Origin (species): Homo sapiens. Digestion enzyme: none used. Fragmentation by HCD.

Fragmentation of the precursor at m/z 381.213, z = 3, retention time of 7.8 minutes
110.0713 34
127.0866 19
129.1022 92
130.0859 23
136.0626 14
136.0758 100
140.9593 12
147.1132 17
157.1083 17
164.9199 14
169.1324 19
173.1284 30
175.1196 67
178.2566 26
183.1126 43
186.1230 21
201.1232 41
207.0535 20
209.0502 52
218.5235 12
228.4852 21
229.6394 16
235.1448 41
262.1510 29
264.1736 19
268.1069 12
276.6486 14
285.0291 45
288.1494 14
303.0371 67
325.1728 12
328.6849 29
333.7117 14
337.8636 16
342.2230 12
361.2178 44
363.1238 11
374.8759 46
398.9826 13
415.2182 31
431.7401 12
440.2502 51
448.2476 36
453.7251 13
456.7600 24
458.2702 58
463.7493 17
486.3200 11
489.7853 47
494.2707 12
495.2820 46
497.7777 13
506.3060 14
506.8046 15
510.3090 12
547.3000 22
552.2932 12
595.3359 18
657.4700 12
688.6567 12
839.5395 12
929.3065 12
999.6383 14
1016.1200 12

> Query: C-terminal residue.
Residue: arginine (R).

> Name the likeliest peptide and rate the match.
YVQRHPVSR - almost certain, 99%

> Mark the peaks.
y1 +R = 175.1196, y2 +S = 262.1510, y3 +V = 361.2178, y4 +P = 458.2702, y4^2 = 229.6394, y5 +H = 595.3359, y7^2 +QR = 440.2502, y8^2 +V = 489.7853, b4 = 547.3000, y1-H2O = 157.1083, b7-H2O^2 = 431.7401, a2 = 235.1448, imm H = 110.0713, imm Y = 136.0758

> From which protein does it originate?
DNA replication licensing factor MCM2 (MCM2, P49736), residues 559 to 567.

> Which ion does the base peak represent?
The ion observed at m/z 136.0758 is imm Y. It represents the immonium ion of tyrosine.

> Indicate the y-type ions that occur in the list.
y1, y2, y3, y4, y5, y7 and y8.